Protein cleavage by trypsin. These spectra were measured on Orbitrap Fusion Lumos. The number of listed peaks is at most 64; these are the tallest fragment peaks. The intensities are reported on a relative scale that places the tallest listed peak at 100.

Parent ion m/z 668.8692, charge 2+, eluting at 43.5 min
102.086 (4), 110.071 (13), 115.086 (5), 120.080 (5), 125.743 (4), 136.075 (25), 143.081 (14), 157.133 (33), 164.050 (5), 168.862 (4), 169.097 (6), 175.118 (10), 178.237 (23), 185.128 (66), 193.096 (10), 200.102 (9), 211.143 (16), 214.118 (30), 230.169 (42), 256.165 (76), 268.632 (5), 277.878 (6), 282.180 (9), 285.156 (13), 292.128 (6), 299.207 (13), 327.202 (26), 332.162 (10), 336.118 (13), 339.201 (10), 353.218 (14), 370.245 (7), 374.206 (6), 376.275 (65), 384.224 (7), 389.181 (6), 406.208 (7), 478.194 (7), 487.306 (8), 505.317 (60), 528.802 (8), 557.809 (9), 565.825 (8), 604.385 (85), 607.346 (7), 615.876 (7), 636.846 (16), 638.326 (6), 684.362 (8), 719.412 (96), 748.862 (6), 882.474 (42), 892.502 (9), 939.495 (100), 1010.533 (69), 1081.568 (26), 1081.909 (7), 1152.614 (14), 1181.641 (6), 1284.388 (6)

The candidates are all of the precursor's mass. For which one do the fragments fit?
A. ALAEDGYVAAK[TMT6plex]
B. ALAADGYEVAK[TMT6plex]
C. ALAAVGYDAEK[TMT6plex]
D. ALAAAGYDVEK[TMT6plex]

ALAAAGYDVEK[TMT6plex], choice D. The b and y ions that match come to 5 for A, 7 for B, 8 for C and 12 for D.

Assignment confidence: 0.99
Fragment annotation: 376.275 [y1 +K[TMT6plex]], 505.317 [y2 +E], 604.385 [y3 +V], 719.412 [y4 +D], 882.474 [y5 +Y], 939.495 [y6 +G], 1010.533 [y7 +A], 1081.568 [y8 +A], 1152.614 [y9 +A], 185.128 [b2 +AL], 256.165 [b3 +A], 327.202 [b4 +A], 487.306 [y2-H2O], 157.133 [a2], 299.207 [a4], 115.086 [AA-CO internal], 143.081 [AA internal], 200.102 [AAG internal], 214.118 [AAA internal], 292.128 [AGY internal], 336.118 [GYD internal], 136.075 [immonium Y], 230.169 [cleaved tag]